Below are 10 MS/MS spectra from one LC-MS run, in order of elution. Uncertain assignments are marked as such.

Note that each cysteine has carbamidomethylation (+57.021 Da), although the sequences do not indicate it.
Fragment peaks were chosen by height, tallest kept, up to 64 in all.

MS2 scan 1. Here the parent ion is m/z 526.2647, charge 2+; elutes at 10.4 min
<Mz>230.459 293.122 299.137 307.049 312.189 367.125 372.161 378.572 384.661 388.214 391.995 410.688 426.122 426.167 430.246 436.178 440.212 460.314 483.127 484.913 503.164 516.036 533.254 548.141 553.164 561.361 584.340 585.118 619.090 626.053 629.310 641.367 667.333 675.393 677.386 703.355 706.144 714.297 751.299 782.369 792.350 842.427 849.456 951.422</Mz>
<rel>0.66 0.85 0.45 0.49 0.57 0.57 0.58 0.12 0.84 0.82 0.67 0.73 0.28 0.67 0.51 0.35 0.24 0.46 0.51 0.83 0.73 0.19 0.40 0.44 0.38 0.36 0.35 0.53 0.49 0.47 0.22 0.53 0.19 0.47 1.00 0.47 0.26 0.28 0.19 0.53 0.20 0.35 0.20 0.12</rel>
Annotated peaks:
460.314	y4
561.361	y5 +T
675.393	y6 +N
849.456	y8 +SS
792.350	b8
Top hit: SDSSNTVTLK
Confidence in the match: 0.85
Lower-ranked matches: -

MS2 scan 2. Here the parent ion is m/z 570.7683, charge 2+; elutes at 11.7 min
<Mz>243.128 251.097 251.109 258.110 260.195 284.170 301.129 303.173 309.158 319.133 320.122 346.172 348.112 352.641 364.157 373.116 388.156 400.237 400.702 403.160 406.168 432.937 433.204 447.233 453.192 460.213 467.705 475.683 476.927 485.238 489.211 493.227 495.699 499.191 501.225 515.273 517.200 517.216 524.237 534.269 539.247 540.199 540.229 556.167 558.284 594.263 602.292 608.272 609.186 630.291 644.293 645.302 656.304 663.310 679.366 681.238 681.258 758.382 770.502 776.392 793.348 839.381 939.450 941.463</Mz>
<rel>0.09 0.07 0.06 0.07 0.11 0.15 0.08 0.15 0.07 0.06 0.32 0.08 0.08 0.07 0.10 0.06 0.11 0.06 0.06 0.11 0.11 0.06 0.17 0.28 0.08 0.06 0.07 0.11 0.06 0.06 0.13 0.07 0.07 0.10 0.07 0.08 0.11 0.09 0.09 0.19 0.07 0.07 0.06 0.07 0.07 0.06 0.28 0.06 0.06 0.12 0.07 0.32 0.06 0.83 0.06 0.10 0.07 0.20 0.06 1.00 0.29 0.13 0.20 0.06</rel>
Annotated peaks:
284.170	y2 +HK
447.233	y3 +Y
534.269	y4 +S
663.310	y5 +E
776.392	y6 +I
939.450	y7 +Y
645.302	y5-H2O
758.382	y6-H2O
460.213	b4-H2O
489.211	b8-NH3²⁺
301.129	int(YH)
493.227	int(YIES)
517.200	int(ESYH)
Top hit: SNYIESYHK
Confidence in the match: 0.98
Lower-ranked matches: -

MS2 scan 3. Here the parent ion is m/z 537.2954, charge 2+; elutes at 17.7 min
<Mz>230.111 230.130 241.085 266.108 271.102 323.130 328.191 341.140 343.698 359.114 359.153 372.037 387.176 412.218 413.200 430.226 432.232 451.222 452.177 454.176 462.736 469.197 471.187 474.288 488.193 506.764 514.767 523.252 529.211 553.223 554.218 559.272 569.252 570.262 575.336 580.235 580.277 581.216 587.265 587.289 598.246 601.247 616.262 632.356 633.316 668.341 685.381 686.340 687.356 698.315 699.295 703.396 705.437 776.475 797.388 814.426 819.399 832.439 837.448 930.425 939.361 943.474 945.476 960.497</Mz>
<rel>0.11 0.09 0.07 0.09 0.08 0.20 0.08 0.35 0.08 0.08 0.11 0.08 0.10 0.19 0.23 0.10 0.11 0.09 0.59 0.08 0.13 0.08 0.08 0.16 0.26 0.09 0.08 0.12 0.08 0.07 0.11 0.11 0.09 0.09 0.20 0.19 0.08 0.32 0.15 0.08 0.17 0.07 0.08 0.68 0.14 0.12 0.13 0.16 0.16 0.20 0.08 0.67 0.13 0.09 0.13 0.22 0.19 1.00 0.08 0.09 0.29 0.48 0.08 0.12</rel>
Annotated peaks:
474.288	y4
575.336	y5 +T
632.356	y6 +G
703.396	y7 +A
832.439	y8 +E
960.497	y9 +Q
685.381	y7-H2O
814.426	y8-H2O
943.474	y9-NH3
230.111	int(AGT)
359.153	int(EAGT)
Top hit: IQEAGTEVVK
Confidence in the match: 0.98
Lower-ranked matches: -

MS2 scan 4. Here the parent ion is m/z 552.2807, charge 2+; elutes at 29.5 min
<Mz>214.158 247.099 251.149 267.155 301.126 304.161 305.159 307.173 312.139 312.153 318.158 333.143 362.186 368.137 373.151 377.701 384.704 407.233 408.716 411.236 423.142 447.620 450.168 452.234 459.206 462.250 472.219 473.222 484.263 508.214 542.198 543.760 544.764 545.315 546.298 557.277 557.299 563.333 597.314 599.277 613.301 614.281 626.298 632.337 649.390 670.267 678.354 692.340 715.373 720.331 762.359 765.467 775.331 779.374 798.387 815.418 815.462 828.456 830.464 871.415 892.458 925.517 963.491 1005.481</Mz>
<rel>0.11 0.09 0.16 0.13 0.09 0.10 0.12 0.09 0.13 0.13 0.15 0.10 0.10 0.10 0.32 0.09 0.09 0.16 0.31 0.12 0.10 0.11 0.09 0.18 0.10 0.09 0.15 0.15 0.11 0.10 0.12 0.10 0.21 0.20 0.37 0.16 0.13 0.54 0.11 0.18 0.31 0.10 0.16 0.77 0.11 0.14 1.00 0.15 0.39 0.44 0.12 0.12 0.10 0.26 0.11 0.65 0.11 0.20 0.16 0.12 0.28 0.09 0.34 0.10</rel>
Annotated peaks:
407.233	y3 +YPK
632.337	y5 +PQ
779.374	y6 +M[Oxidation]
892.458	y7 +L
472.219	b4
715.373	y6-CH4SO
762.359	y6-NH3
828.456	y7-CH4SO
925.517	y8-CH4SO
307.173	b3-H2O
543.760	prec-NH3²⁺
Top hit: NPLM[Oxidation]PQYPK
Confidence in the match: 0.65
Lower-ranked matches: -

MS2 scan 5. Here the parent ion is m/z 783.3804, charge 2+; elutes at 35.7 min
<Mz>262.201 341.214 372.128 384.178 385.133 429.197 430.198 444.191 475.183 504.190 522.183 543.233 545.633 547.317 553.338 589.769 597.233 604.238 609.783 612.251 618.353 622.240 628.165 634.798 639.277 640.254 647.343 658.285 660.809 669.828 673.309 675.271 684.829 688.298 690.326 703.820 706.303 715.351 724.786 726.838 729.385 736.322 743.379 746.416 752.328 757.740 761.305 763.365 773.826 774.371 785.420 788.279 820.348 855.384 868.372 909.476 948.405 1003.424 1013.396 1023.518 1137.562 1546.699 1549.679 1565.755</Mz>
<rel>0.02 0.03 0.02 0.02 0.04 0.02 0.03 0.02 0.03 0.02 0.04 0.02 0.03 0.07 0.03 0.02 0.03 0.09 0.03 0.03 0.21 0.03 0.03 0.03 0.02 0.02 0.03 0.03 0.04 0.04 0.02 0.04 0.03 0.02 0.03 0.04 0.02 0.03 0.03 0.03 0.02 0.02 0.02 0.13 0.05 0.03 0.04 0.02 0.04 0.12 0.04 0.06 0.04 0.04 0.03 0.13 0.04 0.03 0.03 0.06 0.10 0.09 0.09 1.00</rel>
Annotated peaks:
647.343	y5
746.416	y6 +V
909.476	y7 +Y
1023.518	y8 +N
1137.562	y9 +N
690.326	y11²⁺ +QN
543.233	b4
820.348	b6 +NY
430.198	y3-NH3
729.385	y6-NH3
640.254	b5-NH3
774.371	prec-H2O²⁺
Top hit: WQNNNYVLSHYK
Confidence in the match: 0.80
Lower-ranked matches: -

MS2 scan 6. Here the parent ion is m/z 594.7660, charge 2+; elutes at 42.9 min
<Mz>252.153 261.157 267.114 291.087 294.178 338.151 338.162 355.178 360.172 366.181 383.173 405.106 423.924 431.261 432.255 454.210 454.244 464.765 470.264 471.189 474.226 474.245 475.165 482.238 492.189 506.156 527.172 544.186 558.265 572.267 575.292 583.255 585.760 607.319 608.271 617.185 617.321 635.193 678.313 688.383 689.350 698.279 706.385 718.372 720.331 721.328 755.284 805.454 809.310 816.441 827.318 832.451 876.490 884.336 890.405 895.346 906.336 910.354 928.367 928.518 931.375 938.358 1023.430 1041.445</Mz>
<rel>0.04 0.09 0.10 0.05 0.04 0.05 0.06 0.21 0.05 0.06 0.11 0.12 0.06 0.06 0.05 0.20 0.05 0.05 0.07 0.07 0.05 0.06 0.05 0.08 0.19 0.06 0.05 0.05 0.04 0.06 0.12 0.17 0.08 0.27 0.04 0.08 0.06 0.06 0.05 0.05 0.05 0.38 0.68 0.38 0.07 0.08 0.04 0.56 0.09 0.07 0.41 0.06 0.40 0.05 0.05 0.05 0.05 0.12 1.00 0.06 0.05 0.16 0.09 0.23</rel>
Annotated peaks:
294.178	y2 +FK
454.210	y3 +C
583.255	y4 +E
698.279	y5 +D
827.318	y6 +E
928.367	y7 +T
1041.445	y8 +L
261.157	b2 +FL
895.346	b7
809.310	y6-H2O
910.354	y7-H2O
1023.430	y8-H2O
585.760	prec-H2O²⁺
405.106	int(DEC)
475.165	int(TEDE)
Top hit: FLTEDECFK
Confidence in the match: 0.99
Lower-ranked matches: -

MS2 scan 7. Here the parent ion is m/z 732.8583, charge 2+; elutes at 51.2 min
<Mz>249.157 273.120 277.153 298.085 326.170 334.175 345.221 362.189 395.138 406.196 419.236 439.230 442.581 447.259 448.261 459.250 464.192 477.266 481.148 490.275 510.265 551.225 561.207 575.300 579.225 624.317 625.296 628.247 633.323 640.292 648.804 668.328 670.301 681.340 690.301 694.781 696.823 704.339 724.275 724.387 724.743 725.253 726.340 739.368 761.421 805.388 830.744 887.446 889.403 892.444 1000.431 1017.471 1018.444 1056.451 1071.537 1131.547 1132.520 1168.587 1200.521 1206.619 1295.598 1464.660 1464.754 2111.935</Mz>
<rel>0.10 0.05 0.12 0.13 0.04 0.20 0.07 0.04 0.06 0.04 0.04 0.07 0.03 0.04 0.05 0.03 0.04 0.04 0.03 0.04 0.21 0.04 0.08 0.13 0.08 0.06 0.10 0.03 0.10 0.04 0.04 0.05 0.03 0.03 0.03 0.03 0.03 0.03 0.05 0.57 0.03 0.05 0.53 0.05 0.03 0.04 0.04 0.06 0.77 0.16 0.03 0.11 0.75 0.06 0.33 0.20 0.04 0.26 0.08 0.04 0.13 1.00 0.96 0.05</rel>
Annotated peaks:
439.230	y3 +TYR
510.265	y4 +A
625.296	y5 +D
726.340	y6 +T
889.403	y7 +Y
1017.471	y8 +Q
334.175	b3 +AVY
447.259	b4 +L
1000.431	y8-NH3
Top hit: AVYLQYTDATYR at M+1
Confidence in the match: 0.90
Lower-ranked matches: -

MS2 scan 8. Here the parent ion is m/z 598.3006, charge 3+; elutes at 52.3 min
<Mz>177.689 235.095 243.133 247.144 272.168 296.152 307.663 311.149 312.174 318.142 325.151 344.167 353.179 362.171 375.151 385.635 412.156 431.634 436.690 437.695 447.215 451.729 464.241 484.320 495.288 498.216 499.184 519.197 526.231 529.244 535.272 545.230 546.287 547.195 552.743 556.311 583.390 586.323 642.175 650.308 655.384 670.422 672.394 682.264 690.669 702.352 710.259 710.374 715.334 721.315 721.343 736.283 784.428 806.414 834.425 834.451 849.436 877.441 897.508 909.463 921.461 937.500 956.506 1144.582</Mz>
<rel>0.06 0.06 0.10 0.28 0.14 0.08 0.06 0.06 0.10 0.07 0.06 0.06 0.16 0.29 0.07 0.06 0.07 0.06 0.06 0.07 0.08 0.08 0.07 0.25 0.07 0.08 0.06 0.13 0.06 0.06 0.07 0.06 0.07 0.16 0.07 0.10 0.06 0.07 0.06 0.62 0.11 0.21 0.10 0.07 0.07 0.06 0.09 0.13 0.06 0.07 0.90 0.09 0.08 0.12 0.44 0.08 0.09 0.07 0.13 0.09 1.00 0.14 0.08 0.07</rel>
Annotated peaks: nothing assigned
Top hit: not identified

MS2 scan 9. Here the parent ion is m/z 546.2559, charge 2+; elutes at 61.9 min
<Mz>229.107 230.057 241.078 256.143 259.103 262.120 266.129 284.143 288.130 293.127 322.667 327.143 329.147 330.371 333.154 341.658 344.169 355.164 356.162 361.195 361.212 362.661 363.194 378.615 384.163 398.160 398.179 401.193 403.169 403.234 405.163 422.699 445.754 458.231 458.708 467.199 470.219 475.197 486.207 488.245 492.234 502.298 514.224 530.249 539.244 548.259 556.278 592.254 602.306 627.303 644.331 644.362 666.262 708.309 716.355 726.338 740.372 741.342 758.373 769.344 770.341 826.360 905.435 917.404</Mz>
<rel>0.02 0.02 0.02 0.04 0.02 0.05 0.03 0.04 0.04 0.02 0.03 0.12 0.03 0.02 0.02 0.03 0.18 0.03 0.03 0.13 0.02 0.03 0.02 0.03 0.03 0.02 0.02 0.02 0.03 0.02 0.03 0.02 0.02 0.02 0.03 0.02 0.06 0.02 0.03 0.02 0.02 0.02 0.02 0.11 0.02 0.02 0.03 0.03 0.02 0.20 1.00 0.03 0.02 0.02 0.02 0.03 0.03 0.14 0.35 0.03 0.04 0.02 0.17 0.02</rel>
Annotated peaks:
361.195	y2 +WR
644.331	y4 +PW
322.667	y4²⁺
758.373	y5 +N
905.435	y6 +F
917.404	b7
344.169	y2-NH3
530.249	y3-NH3
627.303	y4-NH3
741.342	y5-NH3
262.120	int(FN)
398.179	int(NPW)
470.219	int(PWW)
Top hit: GEFNPWWR
Confidence in the match: 0.85
Lower-ranked matches: -

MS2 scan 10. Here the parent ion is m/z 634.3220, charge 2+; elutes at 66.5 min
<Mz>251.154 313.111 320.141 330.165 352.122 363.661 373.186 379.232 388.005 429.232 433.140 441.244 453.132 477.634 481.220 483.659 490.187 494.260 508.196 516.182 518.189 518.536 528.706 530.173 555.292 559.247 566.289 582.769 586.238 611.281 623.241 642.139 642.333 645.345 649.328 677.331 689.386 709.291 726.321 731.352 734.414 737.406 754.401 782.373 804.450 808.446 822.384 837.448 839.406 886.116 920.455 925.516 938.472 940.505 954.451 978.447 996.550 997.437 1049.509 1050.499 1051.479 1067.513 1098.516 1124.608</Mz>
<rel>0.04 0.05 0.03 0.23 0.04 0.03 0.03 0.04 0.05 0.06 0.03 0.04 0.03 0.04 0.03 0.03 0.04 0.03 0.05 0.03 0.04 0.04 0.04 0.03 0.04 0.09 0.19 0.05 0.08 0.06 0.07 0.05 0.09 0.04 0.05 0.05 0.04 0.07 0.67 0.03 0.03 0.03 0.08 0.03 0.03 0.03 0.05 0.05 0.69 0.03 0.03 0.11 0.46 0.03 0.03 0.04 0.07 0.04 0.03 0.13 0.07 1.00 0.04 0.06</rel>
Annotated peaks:
566.289	y4
726.321	y5 +C
363.661	y5²⁺
839.406	y6 +L
938.472	y7 +V
1067.513	y8 +E
330.165	b3 +TVE
429.232	b4 +V
709.291	y5-NH3
822.384	y6-NH3
920.455	y7-H2O
1049.509	y8-H2O
373.186	int(VLC)
Top hit: TVEVLCYLDR
Confidence in the match: 0.95
Lower-ranked matches: -

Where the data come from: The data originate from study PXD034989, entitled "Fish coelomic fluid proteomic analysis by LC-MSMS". Cleavage enzyme: trypsin. The instrument in this experiment was timsTOF Pro.